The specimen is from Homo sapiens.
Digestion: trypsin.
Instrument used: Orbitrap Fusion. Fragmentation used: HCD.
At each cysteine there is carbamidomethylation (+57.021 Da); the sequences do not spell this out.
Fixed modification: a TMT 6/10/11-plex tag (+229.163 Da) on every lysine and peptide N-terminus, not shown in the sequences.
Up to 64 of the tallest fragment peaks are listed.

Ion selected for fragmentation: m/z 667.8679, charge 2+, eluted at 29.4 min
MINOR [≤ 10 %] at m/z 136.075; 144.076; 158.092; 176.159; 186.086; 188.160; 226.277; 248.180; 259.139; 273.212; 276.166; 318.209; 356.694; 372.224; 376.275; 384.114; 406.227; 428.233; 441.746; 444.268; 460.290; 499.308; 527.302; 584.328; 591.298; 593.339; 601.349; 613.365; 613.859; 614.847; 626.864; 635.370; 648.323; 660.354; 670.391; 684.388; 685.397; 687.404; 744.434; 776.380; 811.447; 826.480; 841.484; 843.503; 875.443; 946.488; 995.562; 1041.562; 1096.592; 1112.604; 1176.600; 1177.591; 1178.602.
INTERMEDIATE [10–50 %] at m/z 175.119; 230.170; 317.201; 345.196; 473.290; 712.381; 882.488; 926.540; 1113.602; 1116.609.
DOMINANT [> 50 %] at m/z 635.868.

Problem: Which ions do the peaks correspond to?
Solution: [(175.12, "y1 +R"), (276.17, "y2 +T"), (460.29, "y4 +AI"), (744.43, "y7 +GQV"), (843.50, "y8 +V"), (345.20, "b1 +D"), (591.30, "b3 +M(ox)V"), (648.32, "b4 +G"), (776.38, "b5 +Q"), (875.44, "b6 +V"), (946.49, "b7 +A"), (158.09, "y1-NH3"), (259.14, "y2-NH3"), (372.22, "y3-NH3"), (670.39, "y6-NH3"), (826.48, "y8-NH3"), (926.54, "y9-CH4SO"), (428.23, "b2-CH4SO"), (527.30, "b3-CH4SO"), (712.38, "b5-CH4SO"), (811.45, "b6-CH4SO"), (882.49, "b7-CH4SO"), (1041.56, "b8-H2O"), (317.20, "a1"), (635.87, "prec-CH4SO(2+)"), (230.17, "whole tag")]

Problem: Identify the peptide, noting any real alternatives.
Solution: DM(ox)VGQVAITR [secure, 99%]